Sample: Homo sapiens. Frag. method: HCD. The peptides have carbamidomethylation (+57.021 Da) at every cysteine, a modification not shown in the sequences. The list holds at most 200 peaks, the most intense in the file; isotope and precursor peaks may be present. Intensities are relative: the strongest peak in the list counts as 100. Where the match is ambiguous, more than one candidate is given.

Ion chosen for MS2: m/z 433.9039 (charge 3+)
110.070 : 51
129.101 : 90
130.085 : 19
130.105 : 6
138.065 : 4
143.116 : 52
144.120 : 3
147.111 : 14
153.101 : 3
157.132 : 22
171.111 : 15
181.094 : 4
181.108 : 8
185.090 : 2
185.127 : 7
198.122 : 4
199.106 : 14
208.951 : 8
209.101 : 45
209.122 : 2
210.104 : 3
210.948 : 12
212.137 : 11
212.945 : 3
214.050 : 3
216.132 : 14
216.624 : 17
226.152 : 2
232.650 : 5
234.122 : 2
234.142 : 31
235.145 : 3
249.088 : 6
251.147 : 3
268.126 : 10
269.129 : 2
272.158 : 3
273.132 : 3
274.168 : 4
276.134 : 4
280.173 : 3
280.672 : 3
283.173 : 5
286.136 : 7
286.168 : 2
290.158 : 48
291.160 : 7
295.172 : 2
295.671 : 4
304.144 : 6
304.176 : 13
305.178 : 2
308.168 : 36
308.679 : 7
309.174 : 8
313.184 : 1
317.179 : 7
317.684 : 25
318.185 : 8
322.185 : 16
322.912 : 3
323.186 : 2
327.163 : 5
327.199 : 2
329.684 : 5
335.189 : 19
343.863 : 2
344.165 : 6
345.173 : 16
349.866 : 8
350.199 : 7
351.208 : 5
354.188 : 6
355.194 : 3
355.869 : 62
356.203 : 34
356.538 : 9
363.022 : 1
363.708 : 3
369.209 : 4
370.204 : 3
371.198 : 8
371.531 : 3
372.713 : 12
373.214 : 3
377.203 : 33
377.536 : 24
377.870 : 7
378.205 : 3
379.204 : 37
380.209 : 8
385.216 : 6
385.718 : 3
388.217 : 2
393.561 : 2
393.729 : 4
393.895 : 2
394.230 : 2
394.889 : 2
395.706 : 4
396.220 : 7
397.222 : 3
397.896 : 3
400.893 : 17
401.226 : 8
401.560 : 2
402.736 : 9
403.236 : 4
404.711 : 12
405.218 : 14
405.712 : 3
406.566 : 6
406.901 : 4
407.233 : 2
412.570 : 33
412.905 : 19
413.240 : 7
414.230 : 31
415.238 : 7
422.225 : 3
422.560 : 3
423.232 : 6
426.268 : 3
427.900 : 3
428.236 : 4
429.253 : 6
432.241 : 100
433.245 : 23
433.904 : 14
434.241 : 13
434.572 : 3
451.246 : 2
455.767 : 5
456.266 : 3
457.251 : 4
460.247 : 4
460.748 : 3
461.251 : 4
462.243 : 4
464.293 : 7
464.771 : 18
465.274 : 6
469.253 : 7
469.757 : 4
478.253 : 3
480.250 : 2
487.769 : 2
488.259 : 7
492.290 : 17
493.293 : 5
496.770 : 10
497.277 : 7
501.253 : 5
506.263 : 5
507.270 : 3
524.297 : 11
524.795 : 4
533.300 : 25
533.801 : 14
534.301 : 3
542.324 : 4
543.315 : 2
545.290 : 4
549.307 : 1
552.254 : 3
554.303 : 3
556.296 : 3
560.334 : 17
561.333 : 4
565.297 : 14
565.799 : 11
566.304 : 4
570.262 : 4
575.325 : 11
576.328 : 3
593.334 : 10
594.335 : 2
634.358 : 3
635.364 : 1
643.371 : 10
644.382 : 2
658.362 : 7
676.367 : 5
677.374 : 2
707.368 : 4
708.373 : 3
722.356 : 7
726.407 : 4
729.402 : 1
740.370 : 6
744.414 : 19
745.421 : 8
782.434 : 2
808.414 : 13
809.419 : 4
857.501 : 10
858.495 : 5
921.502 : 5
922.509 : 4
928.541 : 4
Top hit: GLHAITM(ox)KPTSK
Confidence in the match: 0.99
Elemental formula: C56H98N16O17S | Precursor error: -9.1 ppm | Neutral mass: 1298.690 Da | Residues whose order the peaks leave open: G1-L2
Marked peaks: 110.070 imm H; 129.101 y1-H2O; 130.085 y1-NH3; 130.105 y1-H2O 13C; 143.116 a2; 144.120 a2 13C; 147.111 y1; 153.101 b2-H2O; 157.132 int. AI-CO; 171.111 b2; 181.094 int. PT-H2O; 181.108 int. HA-CO; 185.127 int. AI; 199.106 int. PT; 209.101 int. HA; 210.104 int. HA 13C; 216.132 y2-H2O; 216.624 y4^2; 226.152 int. KP; 234.142 y2; 235.145 y2 13C; 249.088 int. TM(ox); 251.147 int. LH; 268.126 int. PTS-H2O; 269.129 int. PTS-H2O 13C; 272.158 y5-NH3^2; 276.134 int. M(ox)K; 280.173 a3; 286.136 int. PTS; 290.158 b3-H2O; 291.160 b3-H2O 13C; 308.168 b3; 309.174 b3 13C; 317.179 y3-H2O; 322.185 int. LHA; 323.186 int. LHA 13C; 327.199 int. KPT; 335.189 y3; 351.208 a4; 354.188 y6^2; 372.713 y7-CH4SO^2; 373.214 y7-CH4SO^2 13C; 377.203 y10^3; 377.536 y10^3 13C; 377.870 y10^3 13C2; 378.205 y10^3 13C3; 379.204 b4; 380.209 b4 13C; 395.706 y7-H2O^2; 404.711 y7^2; 412.570 precursor-CH4SO^3; 412.905 precursor-CH4SO^3 13C; 413.240 precursor-CH4SO^3 13C2; 414.230 y4-H2O; 415.238 y4-H2O 13C; 423.232 int. HAIT; 427.900 precursor-H2O^3; 428.236 precursor-H2O^3 13C; 429.253 y8-CH4SO^2; 432.241 y4; 433.245 y4 13C; 433.904 precursor^3; 434.241 precursor^3 13C; 434.572 precursor^3 13C2; 461.251 y8^2; 464.293 a5; 464.771 y9-CH4SO^2; 465.274 y9-CH4SO^2 13C; 487.769 y9-H2O^2; 488.259 y9-NH3^2; 492.290 b5; 493.293 b5 13C; 496.770 y9^2; 533.300 y10-CH4SO^2; 533.801 y10-CH4SO^2 13C; 534.301 y10-CH4SO^2 13C2; 542.324 y5-H2O; 556.296 y10-H2O^2; 560.334 y5; 561.333 y5 13C; 565.297 y10^2; 565.799 y10^2 13C; 566.304 y10^2 13C2; 575.325 b6-H2O; 576.328 b6-H2O 13C; 593.334 b6; 594.335 b6 13C; 643.371 y6-CH4SO; 676.367 b7-CH4SO; 677.374 b7-CH4SO 13C; 707.368 y6; 708.373 y6 13C; 722.356 b7-H2O; 740.370 b7; 744.414 y7-CH4SO; 745.421 y7-CH4SO 13C; 808.414 y7; 809.419 y7 13C; 857.501 y8-CH4SO; 921.502 y8; 922.509 y8 13C; 928.541 y9-CH4SO